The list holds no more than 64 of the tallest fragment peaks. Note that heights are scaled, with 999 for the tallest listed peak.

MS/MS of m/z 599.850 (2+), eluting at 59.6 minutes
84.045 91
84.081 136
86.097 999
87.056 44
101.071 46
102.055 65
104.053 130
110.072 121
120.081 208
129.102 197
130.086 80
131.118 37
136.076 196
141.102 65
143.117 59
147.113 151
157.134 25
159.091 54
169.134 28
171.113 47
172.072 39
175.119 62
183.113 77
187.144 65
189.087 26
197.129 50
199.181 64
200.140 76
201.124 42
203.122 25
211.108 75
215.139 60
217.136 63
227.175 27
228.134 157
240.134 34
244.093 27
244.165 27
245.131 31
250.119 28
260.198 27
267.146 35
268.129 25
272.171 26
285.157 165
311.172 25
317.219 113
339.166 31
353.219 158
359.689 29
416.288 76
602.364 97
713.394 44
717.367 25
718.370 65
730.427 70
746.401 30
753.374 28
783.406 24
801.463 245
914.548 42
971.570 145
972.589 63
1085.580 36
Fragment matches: 147.113 y1, 260.198 y2, 317.219 y3, 416.288 y4, 602.364 y5, 730.427 y6, 801.463 y7, 914.548 y8, 971.570 y9, 228.134 b2, 285.157 b3, 129.102 y1-18, 130.086 y1-17, 713.394 y6-17, 211.108 b2-17, 267.146 b3-18, 268.129 b3-17, 200.140 a2, 143.117 internal-GL-28, 171.113 internal-GL, 172.072 internal-NG, 84.045 immonium Q-17, 84.081 immonium K-17, 86.097 immonium L/I, 87.056 immonium N, 101.071 immonium Q, 159.091 immonium W
Peptide: LNGLAQWVGIK
Posterior probability: 99%
Chemical formula: C56H91N15O14 | Monoisotopic mass: 1197.6870 Da | Bonds covered: 9 of 10 | Measured neutral mass: 1197.685 Da | Order not shown by the fragments: L1-N2

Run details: The sample under study is from Maribacter sp. MAR_2009_72. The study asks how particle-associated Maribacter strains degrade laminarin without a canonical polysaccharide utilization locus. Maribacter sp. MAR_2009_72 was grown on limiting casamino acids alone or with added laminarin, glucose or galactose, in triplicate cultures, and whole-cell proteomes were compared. Sample conditions: strain: MAR_2009_72 (DSM 29384); material: cells; medium: HaHa_100V with 0.3 g/L casamino acids; treatment: galactose; dose: 2 g/L; time: harvest at OD600 0.25. The proteins were cleaved with trypsin. MS/MS on Q Exactive HF, fragmentation by HCD.